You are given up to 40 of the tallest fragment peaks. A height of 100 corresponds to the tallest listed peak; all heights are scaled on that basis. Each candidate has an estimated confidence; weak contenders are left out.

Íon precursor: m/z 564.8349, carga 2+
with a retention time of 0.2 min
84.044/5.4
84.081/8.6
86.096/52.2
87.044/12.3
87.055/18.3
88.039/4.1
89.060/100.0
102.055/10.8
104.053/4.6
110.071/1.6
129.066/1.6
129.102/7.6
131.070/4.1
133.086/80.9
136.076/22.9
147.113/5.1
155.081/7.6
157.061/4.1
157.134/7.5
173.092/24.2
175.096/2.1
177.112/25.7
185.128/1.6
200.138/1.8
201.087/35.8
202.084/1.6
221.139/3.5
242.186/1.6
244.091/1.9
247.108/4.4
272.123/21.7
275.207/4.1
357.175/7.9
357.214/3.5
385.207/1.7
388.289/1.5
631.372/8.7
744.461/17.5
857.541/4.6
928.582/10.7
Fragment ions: y1 +K 147.11 | y2 +K 275.21 | y3 +L 388.29 | y5 +NE 631.37 | y6 +I 744.46 | y7 +I 857.54 | y8 +A 928.58 | b2 +AE 201.09 | b3 +A 272.12 | b4 +I 385.21 | y1-H2O 129.10 | a2 173.09 | a4 357.21 | int INE 357.18 | imm E-H2O 84.04 | imm K-NH3 84.08 | imm L/I 86.10 | imm N 87.06 | imm E 102.06
Rank 1: AEAIINELKK [0.99]
Modifications: none
Theoretical neutral mass: 1127.6550 Da
Mass error: +0.2 ppm
Matched intensity: 46%
Taxon: Helicobacter pylori
Neutral mass: 1127.655 Da
Residues the ladder does not order: A1-E2, N6-E7

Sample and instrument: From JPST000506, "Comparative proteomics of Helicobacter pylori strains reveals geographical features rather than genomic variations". Conditions of this sample: organism: Helicobacter pylori. Peptides were generated by digestion with trypsin.